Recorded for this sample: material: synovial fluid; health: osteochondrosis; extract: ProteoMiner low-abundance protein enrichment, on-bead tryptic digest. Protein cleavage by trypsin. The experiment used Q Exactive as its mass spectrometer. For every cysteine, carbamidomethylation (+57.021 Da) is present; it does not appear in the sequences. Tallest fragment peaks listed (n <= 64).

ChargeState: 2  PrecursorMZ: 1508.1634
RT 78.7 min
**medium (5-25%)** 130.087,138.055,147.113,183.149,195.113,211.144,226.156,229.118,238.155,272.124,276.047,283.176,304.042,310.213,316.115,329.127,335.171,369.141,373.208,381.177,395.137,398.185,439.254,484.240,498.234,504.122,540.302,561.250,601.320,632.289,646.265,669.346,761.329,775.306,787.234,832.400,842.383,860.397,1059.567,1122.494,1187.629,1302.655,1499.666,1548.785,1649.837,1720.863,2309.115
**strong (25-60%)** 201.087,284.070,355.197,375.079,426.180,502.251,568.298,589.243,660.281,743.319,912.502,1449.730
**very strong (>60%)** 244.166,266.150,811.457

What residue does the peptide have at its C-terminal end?
Lysine (K).

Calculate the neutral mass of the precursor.
Take the m/z, subtract 1.00728, multiply what remains by 2, and you get 3014.312 Da.

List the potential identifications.
CCAEADPPACYATVFDQFTPLVEEPK
ID confidence: 99%

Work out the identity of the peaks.
130.087	y1-NH3+
147.113	y1+
226.156	y2-H2O+
244.166	y2+
266.150	int. PPA
272.124	int. AEA
310.213	int. PLV
316.115	int. EAD
329.127	int. PAC
355.197	y3-H2O+
373.208	y3+
381.177	int. ADPP
395.137	int. ACY
426.180	int. PPAC
439.254	int. PLVE
484.240	y4-H2O+
502.251	y4+
568.298	int. PLVEE
589.243	int. PPACY
601.320	y5+
660.281	int. PPACYA
811.457	y7+
912.502	y8+
1059.567	y9+
1187.629	y10+
1302.655	y11+
1449.730	y12+
1548.785	y13+
1649.837	y14+
1720.863	y15+
2309.115	y20+

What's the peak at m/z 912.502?
The annotation at m/z 912.502 is y8+, which stands for the last 8 residues (TPLVEEPK), charge 1+.

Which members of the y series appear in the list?
y1, y2, y3, y4, y5, y7, y8, y9, y10, y11, y12, y13, y14, y15 and y20.

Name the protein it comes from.
Albumin (ALB, A0A3Q2I2E9), residues 420 to 445.